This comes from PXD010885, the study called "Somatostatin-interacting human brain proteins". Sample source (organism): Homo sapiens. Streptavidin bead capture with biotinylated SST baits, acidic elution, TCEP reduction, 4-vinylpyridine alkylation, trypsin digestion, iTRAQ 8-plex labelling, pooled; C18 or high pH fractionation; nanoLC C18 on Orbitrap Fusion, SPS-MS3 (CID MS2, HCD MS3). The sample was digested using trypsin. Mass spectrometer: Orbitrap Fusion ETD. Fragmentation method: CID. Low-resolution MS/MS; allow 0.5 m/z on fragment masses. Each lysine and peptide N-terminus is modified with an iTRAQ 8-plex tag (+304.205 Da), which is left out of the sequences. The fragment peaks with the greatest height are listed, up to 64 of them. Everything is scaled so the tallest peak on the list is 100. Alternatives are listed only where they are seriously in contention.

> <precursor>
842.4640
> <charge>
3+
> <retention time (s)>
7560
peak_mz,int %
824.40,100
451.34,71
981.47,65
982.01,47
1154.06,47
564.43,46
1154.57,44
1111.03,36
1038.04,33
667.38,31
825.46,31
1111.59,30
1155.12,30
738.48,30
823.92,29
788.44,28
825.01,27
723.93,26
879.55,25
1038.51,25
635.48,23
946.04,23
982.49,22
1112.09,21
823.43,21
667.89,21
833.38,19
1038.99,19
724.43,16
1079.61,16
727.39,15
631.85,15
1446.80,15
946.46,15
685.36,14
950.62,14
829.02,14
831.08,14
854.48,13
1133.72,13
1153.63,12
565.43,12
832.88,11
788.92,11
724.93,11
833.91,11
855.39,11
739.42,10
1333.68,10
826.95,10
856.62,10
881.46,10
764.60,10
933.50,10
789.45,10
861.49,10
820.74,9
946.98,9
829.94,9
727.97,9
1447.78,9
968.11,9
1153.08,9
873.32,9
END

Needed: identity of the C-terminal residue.
The residue is lysine (K).

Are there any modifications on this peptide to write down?
No modifications to list.

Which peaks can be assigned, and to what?
451.34 (y(1) +K), 564.43 (y(2) +I), 635.48 (y(3) +A), 764.60 (y(4) +E), 879.55 (y(5) +D), 950.62 (y(6) +A), 1079.61 (y(7) +E), 832.88 (y(13)^2), 1133.72 (b(8)), 631.85 (b(9)^2 +E), 1333.68 (b(10) +A), 667.38 (b(10)^2), 1446.80 (b(11) +I), 723.93 (b(11)^2), 824.40 (b(13)^2 +EA), 881.46 (b(14)^2 +D), 946.04 (b(15)^2 +E), 981.47 (b(16)^2 +A), 1038.04 (b(17)^2 +I), 861.49 (y(5)-H2O), 933.50 (b(6) or y(6)-NH3), 565.43 (y(2)+i), 1447.78 (b(11)+i)

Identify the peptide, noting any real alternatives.
QTLQSATVEAIEADEAIK
Probability correct: 0.99
Close rivals: none in contention

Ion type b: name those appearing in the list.
b8, b9, b10, b11, b13, b14, b15, b16 and b17.

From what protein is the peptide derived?
Protein phosphatase 3 catalytic subunit alpha (PPP3CA, Q08209), residues 442 to 459.